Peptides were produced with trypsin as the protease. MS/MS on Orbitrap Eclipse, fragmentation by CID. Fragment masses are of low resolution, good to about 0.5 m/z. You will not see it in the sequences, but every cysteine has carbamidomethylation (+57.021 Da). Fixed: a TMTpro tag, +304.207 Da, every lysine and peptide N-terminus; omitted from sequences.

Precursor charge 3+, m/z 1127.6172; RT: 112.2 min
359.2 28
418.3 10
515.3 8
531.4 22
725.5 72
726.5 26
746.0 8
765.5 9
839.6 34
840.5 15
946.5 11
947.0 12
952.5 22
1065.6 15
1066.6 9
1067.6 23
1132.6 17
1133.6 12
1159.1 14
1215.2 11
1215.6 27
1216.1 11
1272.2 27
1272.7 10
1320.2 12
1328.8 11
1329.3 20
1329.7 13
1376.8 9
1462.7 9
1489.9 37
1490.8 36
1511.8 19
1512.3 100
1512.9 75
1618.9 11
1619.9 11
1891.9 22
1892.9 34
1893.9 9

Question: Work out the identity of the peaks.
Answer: 359.2 = y3, 515.3 = y5, 725.5 = y7, 839.6 = y8, 952.5 = y9, 1065.6 = y10, 418.3 = b1, 531.4 = b2, 1132.6 = b7, 1376.8 = b9, 1618.9 = b11, 1159.1 = b18++, 1215.6 = b19++, 1272.2 = b20++, 1328.8 = b21++, 1462.7 = b24++, 1511.8 = b25++, 1067.6 = y20-H2O++, 946.5 = y18++ or b14++, 1489.9 = y14 or b10, 1891.9 = y18 or b14, 726.5 = y7 M+1, 840.5 = y8 M+1, 1066.6 = y10 M+1, 1133.6 = b7 M+1, 1619.9 = b11 M+1

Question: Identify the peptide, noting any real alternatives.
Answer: {"ILPIEDM[Oxidation]PFLEDGTPVDIILNPLGVPSR": "99%"}